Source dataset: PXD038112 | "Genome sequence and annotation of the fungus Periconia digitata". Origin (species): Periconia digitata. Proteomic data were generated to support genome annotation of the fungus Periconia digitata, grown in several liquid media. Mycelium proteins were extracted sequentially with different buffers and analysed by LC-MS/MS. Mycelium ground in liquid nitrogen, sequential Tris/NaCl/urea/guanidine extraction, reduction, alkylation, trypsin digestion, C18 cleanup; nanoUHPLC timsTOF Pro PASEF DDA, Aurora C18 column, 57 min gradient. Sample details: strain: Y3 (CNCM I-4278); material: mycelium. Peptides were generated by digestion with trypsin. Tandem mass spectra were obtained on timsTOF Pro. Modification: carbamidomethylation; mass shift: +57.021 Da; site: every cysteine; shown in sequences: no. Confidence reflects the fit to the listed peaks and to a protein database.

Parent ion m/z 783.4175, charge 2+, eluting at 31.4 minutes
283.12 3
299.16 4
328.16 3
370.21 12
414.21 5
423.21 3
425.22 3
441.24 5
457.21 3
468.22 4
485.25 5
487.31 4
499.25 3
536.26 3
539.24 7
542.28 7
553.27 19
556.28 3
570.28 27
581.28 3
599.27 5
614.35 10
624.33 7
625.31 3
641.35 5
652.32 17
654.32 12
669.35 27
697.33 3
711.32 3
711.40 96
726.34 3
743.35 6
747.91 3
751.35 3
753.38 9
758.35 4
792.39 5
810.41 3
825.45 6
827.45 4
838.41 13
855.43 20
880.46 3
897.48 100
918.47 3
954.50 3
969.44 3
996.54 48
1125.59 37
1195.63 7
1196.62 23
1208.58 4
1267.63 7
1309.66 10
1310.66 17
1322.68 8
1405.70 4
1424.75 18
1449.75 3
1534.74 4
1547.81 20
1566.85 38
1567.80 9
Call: AALNAEVWPEQIPK (confidence 99%)
Theoretical neutral mass: 1564.8249 Da
Error: -2.9 ppm
Bonds covered: 8 of 13
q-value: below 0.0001
Organism: Periconia digitata
Residues whose order the peaks leave open: A1-L3, E10-I12, P13-K14
Fragment assignments:
283.12 3 n/a
299.16 4 n/a
328.16 3 n/a
370.21 12 b4
414.21 5 n/a
423.21 3 n/a
425.22 3 n/a
441.24 5 b5
457.21 3 n/a
468.22 4 n/a
485.25 5 n/a
487.31 4 n/a
499.25 3 n/a
536.26 3 n/a
539.24 7 n/a
542.28 7 n/a
553.27 19 n/a
556.28 3 n/a
570.28 27 b6
581.28 3 n/a
599.27 5 n/a
614.35 10 y5
624.33 7 n/a
625.31 3 n/a
641.35 5 a7
652.32 17 b7-NH3
654.32 12 n/a
669.35 27 b7
697.33 3 n/a
711.32 3 n/a
711.40 96 y6
726.34 3 n/a
743.35 6 n/a
747.91 3 n/a
751.35 3 n/a
753.38 9 n/a
758.35 4 n/a
792.39 5 n/a
810.41 3 n/a
825.45 6 n/a
827.45 4 n/a
838.41 13 b8-NH3
855.43 20 b8
880.46 3 n/a
897.48 100 y7
918.47 3 n/a
954.50 3 n/a
969.44 3 n/a
996.54 48 y8
1125.59 37 y9
1195.63 7 n/a
1196.62 23 y10
1208.58 4 n/a
1267.63 7 n/a
1309.66 10 n/a
1310.66 17 y11
1322.68 8 b12
1405.70 4 n/a
1424.75 18 n/a
1449.75 3 n/a
1534.74 4 n/a
1547.81 20 n/a
1566.85 38 n/a
1567.80 9 n/a